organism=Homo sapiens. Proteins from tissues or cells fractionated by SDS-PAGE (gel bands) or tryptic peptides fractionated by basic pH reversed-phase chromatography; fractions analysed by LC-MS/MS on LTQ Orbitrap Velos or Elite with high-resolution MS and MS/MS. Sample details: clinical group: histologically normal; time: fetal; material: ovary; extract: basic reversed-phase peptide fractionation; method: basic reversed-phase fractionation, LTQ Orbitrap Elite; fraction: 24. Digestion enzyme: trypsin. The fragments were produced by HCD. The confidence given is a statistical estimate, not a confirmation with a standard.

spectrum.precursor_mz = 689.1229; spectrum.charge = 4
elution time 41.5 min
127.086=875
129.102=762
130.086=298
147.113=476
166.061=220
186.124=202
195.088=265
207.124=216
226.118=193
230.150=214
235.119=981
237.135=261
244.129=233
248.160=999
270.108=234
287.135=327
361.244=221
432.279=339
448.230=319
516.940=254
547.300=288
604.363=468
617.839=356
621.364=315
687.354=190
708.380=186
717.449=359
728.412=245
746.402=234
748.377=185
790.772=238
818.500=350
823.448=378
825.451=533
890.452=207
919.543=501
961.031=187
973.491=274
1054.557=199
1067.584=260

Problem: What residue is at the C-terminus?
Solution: That is lysine (K).

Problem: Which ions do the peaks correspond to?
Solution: {"129.102": "y_1-H2O", "130.086": "y_1-NH3", "147.113": "y_1", "186.124": "internal-GK", "195.088": "internal-GH", "207.124": "internal-PH-CO", "226.118": "internal-TAA-H2O", "230.150": "y_2-H2O", "235.119": "internal-PH", "237.135": "internal-HV", "244.129": "internal-TAA", "248.160": "y_2", "270.108": "b_2-NH3", "287.135": "b_2", "361.244": "y_3", "432.279": "y_4", "448.230": "internal-PHVN", "547.300": "internal-PHVNV", "604.363": "y_6", "621.364": "y_12++", "717.449": "y_7", "728.412": "y_14++", "790.772": "y_23+++", "818.500": "y_8", "825.451": "y_16++", "890.452": "b_8", "919.543": "y_9", "961.031": "y_19++", "973.491": "b_9-H2O", "1067.584": "y_21++"}

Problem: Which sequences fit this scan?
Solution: (carb)-DKPHVNVGTIGHVDHGKTTLTAAITK
Confidence in the match: secure, 99%